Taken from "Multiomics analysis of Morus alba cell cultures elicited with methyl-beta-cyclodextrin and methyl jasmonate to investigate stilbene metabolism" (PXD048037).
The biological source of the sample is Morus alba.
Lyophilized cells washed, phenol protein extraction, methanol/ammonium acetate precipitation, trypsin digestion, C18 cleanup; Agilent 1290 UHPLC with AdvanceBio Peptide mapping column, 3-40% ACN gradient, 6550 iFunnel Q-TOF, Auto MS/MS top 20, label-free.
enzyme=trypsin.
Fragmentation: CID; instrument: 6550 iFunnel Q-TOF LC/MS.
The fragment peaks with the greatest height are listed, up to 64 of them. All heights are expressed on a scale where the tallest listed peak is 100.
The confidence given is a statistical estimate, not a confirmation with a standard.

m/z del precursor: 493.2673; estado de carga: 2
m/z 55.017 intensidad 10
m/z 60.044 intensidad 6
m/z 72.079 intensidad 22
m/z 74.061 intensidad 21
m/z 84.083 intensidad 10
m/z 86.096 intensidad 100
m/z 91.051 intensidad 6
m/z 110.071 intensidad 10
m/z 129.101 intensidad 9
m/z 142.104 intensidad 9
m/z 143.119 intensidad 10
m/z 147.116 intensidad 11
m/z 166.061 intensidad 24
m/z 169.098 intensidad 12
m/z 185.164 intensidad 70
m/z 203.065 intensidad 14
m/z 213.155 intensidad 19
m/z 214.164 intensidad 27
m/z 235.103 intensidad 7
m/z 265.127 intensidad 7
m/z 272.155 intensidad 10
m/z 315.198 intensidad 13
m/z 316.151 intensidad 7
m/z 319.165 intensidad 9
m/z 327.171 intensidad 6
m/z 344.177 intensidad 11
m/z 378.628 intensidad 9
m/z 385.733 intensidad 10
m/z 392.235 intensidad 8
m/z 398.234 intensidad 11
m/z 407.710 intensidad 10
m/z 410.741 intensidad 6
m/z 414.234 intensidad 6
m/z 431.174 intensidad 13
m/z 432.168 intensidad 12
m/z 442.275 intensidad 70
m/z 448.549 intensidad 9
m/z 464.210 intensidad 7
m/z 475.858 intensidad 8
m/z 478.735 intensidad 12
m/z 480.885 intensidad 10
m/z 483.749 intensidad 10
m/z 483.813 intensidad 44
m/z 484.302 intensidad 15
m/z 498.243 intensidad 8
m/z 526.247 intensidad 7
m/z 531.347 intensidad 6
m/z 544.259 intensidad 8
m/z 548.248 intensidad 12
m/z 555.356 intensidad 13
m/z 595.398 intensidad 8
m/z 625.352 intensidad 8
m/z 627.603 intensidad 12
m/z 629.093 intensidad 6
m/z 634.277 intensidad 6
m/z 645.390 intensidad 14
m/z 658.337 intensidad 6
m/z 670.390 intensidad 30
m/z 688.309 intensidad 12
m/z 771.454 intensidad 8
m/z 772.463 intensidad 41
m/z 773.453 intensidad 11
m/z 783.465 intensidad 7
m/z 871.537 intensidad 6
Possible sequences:
  SDLDIPAVR (strong)
Modifications: none
Theoretical neutral mass: 984.5240 Da
Precursor mass error: -4.0 ppm
Cleavages seen: 4 of 8
From protein: Nas2 N-terminal domain-containing protein (L484_002870, W9RLF8)
Residues: 52-60
Neutral mass: 984.520 Da
Order not shown by the fragments: S1-D2, P6-R9
Interpreted peaks: immonium L/I 86.096 | y4 442.275 | y6 670.390 | immonium V 72.079 | b2 203.065 | y5 555.356 | b4 431.174 | b5 544.259 | y7^2 392.235 | b5-H2O 526.247 | b3 316.151 | y7 783.465 | a1 60.044